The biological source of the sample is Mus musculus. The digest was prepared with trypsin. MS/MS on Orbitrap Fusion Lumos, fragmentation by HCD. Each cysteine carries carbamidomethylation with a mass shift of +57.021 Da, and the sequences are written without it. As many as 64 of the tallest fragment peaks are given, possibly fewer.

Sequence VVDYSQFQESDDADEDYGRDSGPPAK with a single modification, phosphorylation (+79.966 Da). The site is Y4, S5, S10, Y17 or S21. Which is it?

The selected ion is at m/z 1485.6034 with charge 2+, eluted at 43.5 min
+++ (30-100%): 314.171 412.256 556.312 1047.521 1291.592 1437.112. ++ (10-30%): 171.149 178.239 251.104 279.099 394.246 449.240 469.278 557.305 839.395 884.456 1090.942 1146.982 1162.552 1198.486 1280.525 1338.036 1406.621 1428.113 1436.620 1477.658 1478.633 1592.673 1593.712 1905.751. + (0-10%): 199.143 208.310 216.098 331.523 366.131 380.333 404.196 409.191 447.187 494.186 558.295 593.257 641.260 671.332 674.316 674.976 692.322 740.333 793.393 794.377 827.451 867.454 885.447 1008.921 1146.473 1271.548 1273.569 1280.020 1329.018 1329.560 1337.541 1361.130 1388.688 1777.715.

Agreement with b6 at 692.322 and b7 at 839.395 is found for S10 but not for S5. Localization to S10 is in line with b6 at 692.322 and b7 at 839.395; localization to Y4 is not. The ions y10 at 1047.521, y12 at 1291.592 and y14 at 1477.658 fit S10 and not Y17. Modified at S10: VVDYSQFQES(+79.97)DDADEDYGRDSGPPAK.

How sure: 0.98
Labelled peaks: a2 at 171.15 | b2 at 199.14 | int SQ at 216.10 | int YS at 251.10 | int DY at 279.10 | b3 at 314.17 | int DYS at 366.13 | y4-H2O at 394.25 | int QFQ at 404.20 | y4 at 412.26 | y5 at 469.28 | int DYSQ at 494.19 | y6 at 556.31 | y7 at 671.33 | b6-H2O at 674.32 | b6 at 692.32 | b7 at 839.40 | y9 at 884.46 | y10 at 1047.52 | y20-H3PO4++ at 1090.94 | y11 at 1162.55 | y22-H3PO4++ at 1198.49 | y12-H2O at 1273.57 | y23-H3PO4++ at 1280.02 | y23-H3PO4++ iso1 at 1280.53 | y12 at 1291.59 | y23++ at 1329.02 | y24-H3PO4++ at 1337.54 | y24-H3PO4++ iso1 at 1338.04 | y13 at 1406.62 | p-H3PO4++ at 1436.62 | y14 at 1477.66 | y15 at 1592.67